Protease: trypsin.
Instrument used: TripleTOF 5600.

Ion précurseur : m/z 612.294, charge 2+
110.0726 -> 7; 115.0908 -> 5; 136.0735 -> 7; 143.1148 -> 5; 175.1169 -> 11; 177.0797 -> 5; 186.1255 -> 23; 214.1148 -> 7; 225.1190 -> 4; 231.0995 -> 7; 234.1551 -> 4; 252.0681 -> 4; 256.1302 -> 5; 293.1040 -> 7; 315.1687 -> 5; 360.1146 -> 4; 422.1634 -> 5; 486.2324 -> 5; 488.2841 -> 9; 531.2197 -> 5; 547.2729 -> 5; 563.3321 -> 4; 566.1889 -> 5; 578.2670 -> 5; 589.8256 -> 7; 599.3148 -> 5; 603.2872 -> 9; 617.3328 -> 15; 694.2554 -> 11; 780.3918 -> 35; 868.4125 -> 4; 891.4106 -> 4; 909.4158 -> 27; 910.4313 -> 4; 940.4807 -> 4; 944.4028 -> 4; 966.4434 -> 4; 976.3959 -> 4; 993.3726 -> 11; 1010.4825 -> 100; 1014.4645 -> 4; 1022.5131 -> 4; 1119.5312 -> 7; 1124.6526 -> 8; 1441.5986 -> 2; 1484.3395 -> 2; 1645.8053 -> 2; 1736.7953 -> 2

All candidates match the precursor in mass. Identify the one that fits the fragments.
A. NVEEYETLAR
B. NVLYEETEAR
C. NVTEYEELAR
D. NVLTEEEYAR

Candidate C: NVTEYEELAR. Tally of matched b and y ions: 3 for A, 3 for B, 8 for C and 3 for D.

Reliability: highly likely
Assigned peaks: 175.1169 y1, 488.2841 y4, 617.3328 y5, 780.3918 y6, 909.4158 y7, 1010.4825 y8, 214.1148 b2, 315.1687 b3, 599.3148 y5-H2O, 891.4106 y7-H2O, 186.1255 a2, 603.2872 precursor-H2O^2+, 231.0995 TE internal, 136.0735 imm Y